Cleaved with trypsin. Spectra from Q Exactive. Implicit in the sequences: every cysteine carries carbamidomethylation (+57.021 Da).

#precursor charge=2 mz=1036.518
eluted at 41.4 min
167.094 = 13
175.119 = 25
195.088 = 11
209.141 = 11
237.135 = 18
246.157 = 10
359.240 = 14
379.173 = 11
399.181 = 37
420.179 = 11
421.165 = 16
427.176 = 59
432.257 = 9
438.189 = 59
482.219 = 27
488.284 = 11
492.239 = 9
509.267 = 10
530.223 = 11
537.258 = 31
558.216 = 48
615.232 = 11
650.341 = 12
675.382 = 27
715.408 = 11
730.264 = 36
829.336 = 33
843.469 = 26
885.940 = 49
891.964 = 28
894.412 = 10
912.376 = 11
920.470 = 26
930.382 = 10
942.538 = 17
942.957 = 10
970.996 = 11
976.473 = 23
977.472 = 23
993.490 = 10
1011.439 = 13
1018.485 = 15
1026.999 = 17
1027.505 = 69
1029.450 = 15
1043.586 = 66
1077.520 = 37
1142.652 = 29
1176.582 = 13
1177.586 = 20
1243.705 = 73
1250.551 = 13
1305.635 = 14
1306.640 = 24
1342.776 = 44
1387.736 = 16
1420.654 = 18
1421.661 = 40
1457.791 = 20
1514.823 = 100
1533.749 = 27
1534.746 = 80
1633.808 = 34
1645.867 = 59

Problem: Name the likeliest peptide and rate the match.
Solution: MTGHMGDVTVTVQNLEIAR
Confidence: confident

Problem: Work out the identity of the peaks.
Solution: y1 +R (175.119) | y2 +A (246.157) | y3 +I (359.240) | y4 +E (488.284) | y6 +NL (715.408) | y7 +Q (843.469) | y8 +V (942.538) | y9 +T (1043.586) | y10 +V (1142.652) | y11 +T (1243.705) | y12 +V (1342.776) | y13 +D (1457.791) | y14 +G (1514.823) | y15 +M (1645.867) | y16++ +H (891.964) | y17++ +G (920.470) | y18++ +T (970.996) | b4 (427.176) | b5 +M (558.216) | b6 +G (615.232) | b7 +D (730.264) | b8 +V (829.336) | b9 +T (930.382) | b10 +V (1029.450) | b9-H2O (912.376) | b10-H2O (1011.439) | a4 (399.181) | a5 (530.223) | precursor-H2O++ (1027.505) | internal GH-CO (167.094) | internal GH (195.088)